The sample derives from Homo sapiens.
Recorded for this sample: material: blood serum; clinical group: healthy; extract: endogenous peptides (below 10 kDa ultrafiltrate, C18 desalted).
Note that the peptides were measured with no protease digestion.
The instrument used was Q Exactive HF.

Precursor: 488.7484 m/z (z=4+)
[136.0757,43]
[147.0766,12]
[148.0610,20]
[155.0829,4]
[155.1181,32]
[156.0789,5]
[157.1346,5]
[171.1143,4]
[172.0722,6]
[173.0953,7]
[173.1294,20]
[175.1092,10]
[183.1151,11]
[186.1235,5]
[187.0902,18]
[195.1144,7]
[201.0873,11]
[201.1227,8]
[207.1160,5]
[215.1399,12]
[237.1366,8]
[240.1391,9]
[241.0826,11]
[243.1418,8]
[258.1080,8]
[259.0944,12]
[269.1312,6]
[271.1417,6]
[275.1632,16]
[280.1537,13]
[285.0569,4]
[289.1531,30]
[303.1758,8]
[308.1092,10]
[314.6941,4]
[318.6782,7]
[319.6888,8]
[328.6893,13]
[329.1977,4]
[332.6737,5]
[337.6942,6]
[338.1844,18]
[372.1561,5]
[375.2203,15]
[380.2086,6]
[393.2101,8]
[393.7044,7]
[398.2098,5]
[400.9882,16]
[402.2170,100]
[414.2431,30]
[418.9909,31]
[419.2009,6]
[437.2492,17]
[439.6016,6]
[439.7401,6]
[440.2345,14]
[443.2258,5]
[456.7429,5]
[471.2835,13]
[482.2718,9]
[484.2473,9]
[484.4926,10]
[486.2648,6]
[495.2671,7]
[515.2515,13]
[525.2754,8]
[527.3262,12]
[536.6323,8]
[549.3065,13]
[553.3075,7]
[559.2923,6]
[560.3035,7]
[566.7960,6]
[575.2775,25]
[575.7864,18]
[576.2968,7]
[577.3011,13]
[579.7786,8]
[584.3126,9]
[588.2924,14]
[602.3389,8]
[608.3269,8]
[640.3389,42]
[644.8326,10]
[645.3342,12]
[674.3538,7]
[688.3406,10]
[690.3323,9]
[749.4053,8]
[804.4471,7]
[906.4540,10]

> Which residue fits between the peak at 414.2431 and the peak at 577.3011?
With a residue mass of 163.0633, tyrosine (Y) matches the gap of 163.0580.

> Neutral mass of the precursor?
The neutral mass is 1950.964 Da, from (m/z − 1.00728) × 4.

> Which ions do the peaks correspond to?
Imm-Y at 136.0757 | y1 at 148.0610 | y2-18 at 259.0944 | b4-18^2 at 280.1537 | b4^2 at 289.1531 | b5^2 at 332.6737 | b6-18^2 at 380.2086 | y6-18^2 at 393.2101 | y6-17^2 at 393.7044 | y6^2 at 402.2170 | b3 at 414.2431 | precursor-18^4 at 484.2473 | precursor-17^4 at 484.4926 | y8-17^2 at 515.2515 | internal IREK at 527.3262 | b13^3 at 559.2923 | b9^2 at 575.2775 | b4 at 577.3011 | y9-17^2 at 579.7786 | y10^2 at 644.8326 | y10^2 iso1 at 645.3342 | y11^2 at 688.3406 | y5 at 690.3323 | b7 at 906.4540

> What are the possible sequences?
REKYSLEQDIREKEE
Est. probability: 0.99